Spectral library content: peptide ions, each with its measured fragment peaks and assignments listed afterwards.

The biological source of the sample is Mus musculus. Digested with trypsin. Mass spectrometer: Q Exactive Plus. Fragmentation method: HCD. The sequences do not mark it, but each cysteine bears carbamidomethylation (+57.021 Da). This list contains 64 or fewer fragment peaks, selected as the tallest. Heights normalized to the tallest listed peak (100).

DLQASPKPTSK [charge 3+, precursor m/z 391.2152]
- mz: 84.045, i: 12, annotation: Imm-Q-17
- mz: 84.081, i: 23, annotation: Imm-K-17
- mz: 86.097, i: 38, annotation: Imm-L/I
- mz: 88.040, i: 12, annotation: a1
- mz: 97.443, i: 2
- mz: 101.071, i: 12, annotation: Imm-Q
- mz: 102.055, i: 2
- mz: 104.053, i: 3
- mz: 110.072, i: 10
- mz: 115.087, i: 4
- mz: 120.081, i: 9
- mz: 129.102, i: 32, annotation: y1-18
- mz: 130.086, i: 11, annotation: y1-17
- mz: 131.081, i: 3, annotation: int(AS-28)
- mz: 136.076, i: 8
- mz: 141.102, i: 6
- mz: 143.081, i: 3
- mz: 147.113, i: 16, annotation: y1
- mz: 149.023, i: 43
- mz: 154.097, i: 3
- mz: 155.081, i: 5
- mz: 155.118, i: 3
- mz: 156.102, i: 5
- mz: 159.076, i: 4, annotation: int(AS)
- mz: 165.102, i: 3
- mz: 167.034, i: 8
- mz: 172.108, i: 5, annotation: int(QA-28)
- mz: 175.119, i: 10
- mz: 182.093, i: 4
- mz: 183.076, i: 3
- mz: 183.113, i: 8
- mz: 184.097, i: 2
- mz: 199.108, i: 2, annotation: int(PT)
- mz: 200.103, i: 5, annotation: int(QA)
- mz: 201.123, i: 100, annotation: a2
- mz: 216.134, i: 4, annotation: y2-18
- mz: 216.626, i: 2, annotation: y4^2
- mz: 226.155, i: 16, annotation: int(PK)
- mz: 229.118, i: 8, annotation: b2
- mz: 234.145, i: 8, annotation: y2
- mz: 244.165, i: 3
- mz: 269.124, i: 4
- mz: 312.168, i: 3
- mz: 313.187, i: 3, annotation: int(LQA)
- mz: 329.200, i: 12, annotation: y6^2
- mz: 335.192, i: 3, annotation: y3
- mz: 356.068, i: 5
- mz: 359.203, i: 3
- mz: 372.716, i: 4, annotation: y7^2
- mz: 399.230, i: 4, annotation: y8-18^2
- mz: 408.234, i: 2, annotation: y8^2
- mz: 414.234, i: 4, annotation: y4-18
- mz: 432.245, i: 26, annotation: y4
- mz: 454.256, i: 3
- mz: 454.749, i: 3
- mz: 463.258, i: 9, annotation: y9-18^2
- mz: 463.753, i: 18, annotation: y9-17^2
- mz: 473.247, i: 5
- mz: 511.289, i: 4, annotation: int(PKPTS)
- mz: 560.341, i: 3, annotation: y5
- mz: 608.315, i: 4
- mz: 623.325, i: 5
- mz: 657.393, i: 14, annotation: y6
- mz: 744.425, i: 9, annotation: y7
Certainty: very high

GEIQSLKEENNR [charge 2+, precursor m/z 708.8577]
- mz: 101.071, i: 29, annotation: Imm-Q
- mz: 102.056, i: 5, annotation: Imm-E
- mz: 110.071, i: 31
- mz: 120.081, i: 19
- mz: 129.102, i: 52
- mz: 131.118, i: 13
- mz: 136.075, i: 6
- mz: 141.066, i: 5
- mz: 147.113, i: 11
- mz: 159.076, i: 15, annotation: a2
- mz: 175.119, i: 17, annotation: y1
- mz: 183.076, i: 10
- mz: 186.123, i: 6
- mz: 187.071, i: 48, annotation: b2
- mz: 201.086, i: 13
- mz: 216.098, i: 10, annotation: int(QS)
- mz: 225.123, i: 6
- mz: 226.119, i: 5
- mz: 233.164, i: 14
- mz: 242.150, i: 34, annotation: int(IQ)
- mz: 244.129, i: 5
- mz: 261.156, i: 38
- mz: 272.161, i: 5, annotation: a3
- mz: 289.159, i: 4, annotation: y2
- mz: 300.155, i: 45, annotation: b3
- mz: 311.171, i: 6, annotation: int(IQS-18)
- mz: 317.181, i: 5
- mz: 329.182, i: 7, annotation: int(IQS)
- mz: 332.192, i: 17
- mz: 349.187, i: 5
- mz: 369.177, i: 6
- mz: 376.186, i: 16
- mz: 377.190, i: 22
- mz: 403.207, i: 22, annotation: y3
- mz: 447.218, i: 22
- mz: 448.229, i: 23
- mz: 463.218, i: 4
- mz: 495.297, i: 34
- mz: 515.241, i: 14, annotation: b5
- mz: 532.248, i: 35, annotation: y4
- mz: 550.277, i: 12, annotation: y9-18^2
- mz: 557.247, i: 4
- mz: 559.284, i: 5, annotation: y9^2
- mz: 562.271, i: 5
- mz: 595.295, i: 4
- mz: 615.823, i: 18, annotation: y10^2
- mz: 661.289, i: 74, annotation: y5
- mz: 686.784, i: 4
- mz: 690.354, i: 4
- mz: 691.341, i: 15
- mz: 699.297, i: 6
- mz: 700.346, i: 6, annotation: precursor-17^2
- mz: 772.368, i: 4, annotation: y6-17
- mz: 789.384, i: 93, annotation: y6
- mz: 877.410, i: 5
- mz: 885.455, i: 5, annotation: b8
- mz: 902.464, i: 41, annotation: y7
- mz: 972.474, i: 13, annotation: y8-17
- mz: 989.500, i: 100, annotation: y8
- mz: 1100.531, i: 17, annotation: y9-17
- mz: 1101.519, i: 6
- mz: 1117.564, i: 51, annotation: y9
- mz: 1152.413, i: 4
- mz: 1230.620, i: 10
Certainty: very high